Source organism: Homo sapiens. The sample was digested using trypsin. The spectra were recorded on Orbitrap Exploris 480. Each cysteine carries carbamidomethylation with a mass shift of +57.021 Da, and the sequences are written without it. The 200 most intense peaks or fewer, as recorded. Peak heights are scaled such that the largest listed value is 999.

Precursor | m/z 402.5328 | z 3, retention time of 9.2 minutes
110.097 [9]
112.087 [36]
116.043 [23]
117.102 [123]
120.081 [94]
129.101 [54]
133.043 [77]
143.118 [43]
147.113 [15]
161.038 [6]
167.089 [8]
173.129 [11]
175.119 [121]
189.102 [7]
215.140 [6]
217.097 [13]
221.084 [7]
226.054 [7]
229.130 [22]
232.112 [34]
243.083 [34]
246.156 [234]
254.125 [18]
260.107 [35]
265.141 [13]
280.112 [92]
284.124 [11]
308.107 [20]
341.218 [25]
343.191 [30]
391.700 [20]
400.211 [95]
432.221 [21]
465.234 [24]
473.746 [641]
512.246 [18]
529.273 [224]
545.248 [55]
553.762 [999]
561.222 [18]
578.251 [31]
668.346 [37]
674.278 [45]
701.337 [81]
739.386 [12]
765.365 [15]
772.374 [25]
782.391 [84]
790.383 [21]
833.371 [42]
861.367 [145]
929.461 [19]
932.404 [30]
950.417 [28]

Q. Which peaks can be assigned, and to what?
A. y1 = 175.119 | y2 = 246.156 | y4 = 432.221 | y5 = 529.273 | y5^2 = 265.141 | y6^2 = 343.191 | y7^2 = 400.211 | y8^2 = 473.746 | y9^2 = 553.762 | b2 = 260.107 | y2-NH3 = 229.130 | y5-NH3 = 512.246 | y6-NH3 = 668.346 | y7-NH3 = 782.391 | y7-NH3^2 = 391.700 | y8-NH3 = 929.461 | y8-NH3^2 = 465.234 | y9-NH3^2 = 545.248 | a2 = 232.112 | internal-CF-CO = 280.112 | internal-PGE = 284.124 | internal-CF = 308.107 | internal-CFNR = 578.251 | R-NH3 immonium = 112.087 | F immonium = 120.081 | C(cam) immonium = 133.043

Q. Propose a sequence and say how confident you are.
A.
* VCFNRPGEAR: very strong, 99%

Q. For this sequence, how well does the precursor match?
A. The theoretical value, m/z 402.5330, yields a relative error of -0.5 ppm.

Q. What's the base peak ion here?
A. The peak at m/z 553.762 belongs to y9^2, i.e. the last 9 residues (CFNRPGEAR), charge 2+.

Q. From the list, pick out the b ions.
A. b2.

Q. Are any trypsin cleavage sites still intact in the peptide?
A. No missed sites.